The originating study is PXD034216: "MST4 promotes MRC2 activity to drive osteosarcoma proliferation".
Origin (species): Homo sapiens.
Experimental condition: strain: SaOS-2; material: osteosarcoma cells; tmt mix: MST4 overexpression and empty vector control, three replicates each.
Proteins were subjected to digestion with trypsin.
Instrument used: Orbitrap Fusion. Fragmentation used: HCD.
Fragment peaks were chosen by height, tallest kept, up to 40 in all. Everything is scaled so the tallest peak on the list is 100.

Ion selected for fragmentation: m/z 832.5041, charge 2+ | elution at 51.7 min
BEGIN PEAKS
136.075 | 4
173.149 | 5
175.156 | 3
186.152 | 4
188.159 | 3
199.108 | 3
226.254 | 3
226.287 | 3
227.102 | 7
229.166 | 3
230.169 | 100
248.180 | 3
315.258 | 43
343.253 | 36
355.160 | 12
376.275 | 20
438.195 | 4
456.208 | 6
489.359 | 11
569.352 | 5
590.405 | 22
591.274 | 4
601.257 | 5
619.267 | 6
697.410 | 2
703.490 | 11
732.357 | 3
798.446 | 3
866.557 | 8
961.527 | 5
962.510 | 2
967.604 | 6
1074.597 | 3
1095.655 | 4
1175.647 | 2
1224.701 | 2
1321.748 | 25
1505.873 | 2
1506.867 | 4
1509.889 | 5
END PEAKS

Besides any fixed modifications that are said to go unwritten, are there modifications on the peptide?
Yes. What should be reported: a TMT 6/10/11-plex tag on the N-terminus and a TMT 6/10/11-plex tag on K10.

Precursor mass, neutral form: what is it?
Using (m/z − 1.00728) × 2, the mass is 1662.994 Da.

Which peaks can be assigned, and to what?
whole tag at 230.169; a1 at 315.258; b1 at 343.253; y9 at 1321.748; y3 at 590.405; y1 at 376.275; internal-PEQ at 355.160; y2 at 489.359; y4 at 703.490; y5 at 866.557; internal-PE at 227.102; y6 at 967.604; internal-PEQTY at 619.267; internal-PEQT at 456.208; b6 at 961.527; b3 at 569.352; y7 at 1095.655; immonium Y at 136.075; b5 at 798.446; internal-PE-CO at 199.108; b7 at 1074.597; internal-PEQTYI at 732.357; b8 at 1175.647; b4 at 697.410; y8 at 1224.701

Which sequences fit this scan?
[+229.1629]-IPEQTYITLK[+229.1629]
Confidence in the match: near certain, 99%

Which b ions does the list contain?
b1, b3, b4, b5, b6, b7 and b8.